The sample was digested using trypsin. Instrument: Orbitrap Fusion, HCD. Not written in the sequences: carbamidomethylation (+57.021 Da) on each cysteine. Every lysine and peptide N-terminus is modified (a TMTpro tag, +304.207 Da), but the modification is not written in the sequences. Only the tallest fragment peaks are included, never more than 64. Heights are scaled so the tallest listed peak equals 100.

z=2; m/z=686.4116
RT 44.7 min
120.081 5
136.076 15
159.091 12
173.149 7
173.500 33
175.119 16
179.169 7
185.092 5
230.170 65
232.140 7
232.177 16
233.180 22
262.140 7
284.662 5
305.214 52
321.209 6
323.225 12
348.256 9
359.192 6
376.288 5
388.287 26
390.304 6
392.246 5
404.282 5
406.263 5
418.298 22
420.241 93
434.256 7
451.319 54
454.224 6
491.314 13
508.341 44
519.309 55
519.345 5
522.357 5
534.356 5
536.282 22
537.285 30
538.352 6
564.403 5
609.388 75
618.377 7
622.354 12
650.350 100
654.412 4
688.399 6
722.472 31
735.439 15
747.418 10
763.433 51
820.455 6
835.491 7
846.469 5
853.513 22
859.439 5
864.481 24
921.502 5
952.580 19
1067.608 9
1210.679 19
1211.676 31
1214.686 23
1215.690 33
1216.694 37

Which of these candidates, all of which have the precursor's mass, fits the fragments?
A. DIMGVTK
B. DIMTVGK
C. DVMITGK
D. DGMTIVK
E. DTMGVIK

Option C, DVMITGK. Matched b and y ions per candidate: 5 for A, 6 for B, 12 for C, 4 for D and 5 for E.

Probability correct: 99%
Matched peaks: 305.214 is intact tag, 392.246 is a1, 420.241 is b1, 451.319 is y1, 491.314 is a2, 508.341 is y2, 519.309 is b2, 609.388 is y3, 622.354 is a3, 650.350 is b3, 722.472 is y4, 735.439 is a4, 763.433 is b4, 846.469 is b5-H2O, 853.513 is y5, 864.481 is b5, 921.502 is b6, 952.580 is y6